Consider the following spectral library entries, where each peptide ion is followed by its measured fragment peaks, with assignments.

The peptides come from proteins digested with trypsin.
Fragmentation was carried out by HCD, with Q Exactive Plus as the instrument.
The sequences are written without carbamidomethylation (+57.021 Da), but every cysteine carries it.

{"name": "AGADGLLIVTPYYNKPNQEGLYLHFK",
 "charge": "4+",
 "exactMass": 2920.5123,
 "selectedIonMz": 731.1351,
 "mz_array": [201.123, 209.091, 212.102, 213.123, 213.159, 226.118, 227.175, 228.134, 233.128, 242.150, 243.145, 244.092, 251.148, 257.140, 261.122, 278.113, 283.112, 284.196, 285.134, 286.139, 294.181, 299.138, 311.171, 312.155, 314.207, 315.130, 325.187, 327.131, 340.161, 341.218, 357.177, 362.170, 368.190, 372.152, 383.190, 386.203, 389.181, 397.282, 399.224, 406.209, 414.200, 424.186, 425.239, 428.211, 431.240, 439.228, 440.212, 457.241, 467.223, 469.203, 485.235, 509.271, 527.286, 538.227, 544.325, 553.301, 570.326, 575.334, 580.308, 595.317, 598.317, 640.361, 649.301, 666.320, 671.007, 671.340, 673.347, 683.405, 693.390, 707.388, 711.404, 737.392, 794.416, 810.467, 814.443, 859.423, 867.445, 869.468, 873.414, 875.947, 877.487, 885.432, 957.479, 997.514, 997.984, 1006.007, 1006.508, 1048.525, 1052.515, 1056.520, 1057.038, 1073.533, 1097.546, 1106.056, 1199.577, 1328.666, 1345.685, 1580.766, 1587.804, 1588.822],
 "intensity_array": [182, 112, 137, 95, 166, 321, 245, 90, 872, 84, 213, 183, 125, 108, 660, 136, 110, 274, 244, 409, 392, 161, 86, 148, 92, 234, 118, 141, 76, 396, 108, 85, 79, 100, 145, 132, 166, 77, 243, 123, 198, 274, 106, 95, 524, 120, 208, 161, 130, 112, 335, 88, 132, 166, 202, 199, 216, 115, 233, 77, 547, 82, 82, 239, 100, 148, 120, 96, 102, 212, 331, 119, 136, 77, 95, 107, 80, 134, 121, 329, 263, 78, 196, 202, 123, 450, 718, 83, 102, 122, 169, 101, 88, 76, 82, 92, 999, 83, 84, 92],
 "ion": ["", "", "", "", "", "", "", "", "", "", "", "GAD internal", "", "", "", "", "", "GLL internal", "", "DGL internal", "y2", "", "", "", "IVT internal", "b4", "", "", "PNQ internal", "", "ADGL internal", "TPY internal", "", "b5", "", "", "", "GLLI internal", "DGLL internal", "YNK internal", "", "PYY internal", "", "QEGL internal", "y3", "", "", "a6", "b6-H2O", "PNQE internal", "b6", "", "", "PYYN internal", "y4", "", "a7", "", "b7-H2O", "", "b7", "", "", "PYYNK internal", "y16+++", "y16+++ 13C", "y11++", "a8", "b8-H2O", "y5", "b8", "y12++", "y13++", "b9", "", "", "y14-NH3++", "", "", "y14++", "y7", "", "y15++", "", "", "y16++", "y16++ 13C", "", "", "y17++", "", "", "y18-NH3++", "y18++", "", "y11-NH3", "y11", "", "y13", ""]}
How sure: 99%

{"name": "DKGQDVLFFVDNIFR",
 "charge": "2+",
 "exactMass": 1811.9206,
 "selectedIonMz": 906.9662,
 "mz_array": [129.066, 129.102, 133.060, 135.519, 136.075, 141.102, 143.117, 153.102, 155.081, 158.092, 159.091, 169.060, 169.097, 169.133, 175.119, 175.133, 181.098, 183.113, 183.149, 184.107, 185.091, 186.087, 187.107, 195.112, 198.123, 199.107, 200.139, 209.092, 213.087, 214.118, 215.103, 219.149, 226.118, 227.102, 228.134, 244.128, 252.501, 261.158, 263.138, 266.113, 283.140, 284.123, 295.145, 297.156, 300.120, 301.114, 301.149, 305.159, 315.167, 318.176, 322.186, 326.161, 327.164, 337.150, 343.190, 343.507, 355.160, 355.201, 366.180, 372.188, 402.219, 408.185, 413.203, 426.197, 429.207, 440.178, 497.233, 528.697, 544.233, 548.893, 549.313, 605.319, 664.339, 718.314, 763.412, 872.709, 910.473, 911.490, 1057.543, 1170.634, 1171.625, 1270.679, 1318.611, 1605.003],
 "intensity_array": [34, 999, 26, 29, 147, 51, 33, 31, 51, 62, 155, 47, 83, 36, 538, 41, 30, 40, 64, 89, 32, 158, 64, 48, 87, 216, 29, 330, 48, 80, 44, 34, 633, 306, 85, 371, 37, 47, 85, 82, 151, 458, 41, 74, 58, 167, 78, 82, 70, 43, 147, 66, 142, 230, 41, 32, 853, 50, 39, 41, 41, 57, 36, 648, 151, 44, 66, 40, 53, 39, 467, 402, 46, 59, 61, 49, 160, 53, 251, 185, 203, 124, 152, 53],
 "ion": ["", "", "", "", "", "", "", "", "", "y1-NH3", "", "", "", "", "y1", "", "", "", "", "", "", "", "", "", "", "", "", "", "", "", "", "", "b2-H2O", "b2-NH3", "", "b2", "", "", "", "", "b3-H2O", "b3-NH3", "", "", "", "GQD internal", "b3", "y2-NH3", "", "", "y2", "", "", "", "", "", "", "", "", "", "", "", "", "", "b4", "", "", "", "b5", "", "y4", "", "y5", "", "y6", "", "y7", "", "y8", "y9", "", "", "", ""]}
How sure: 99%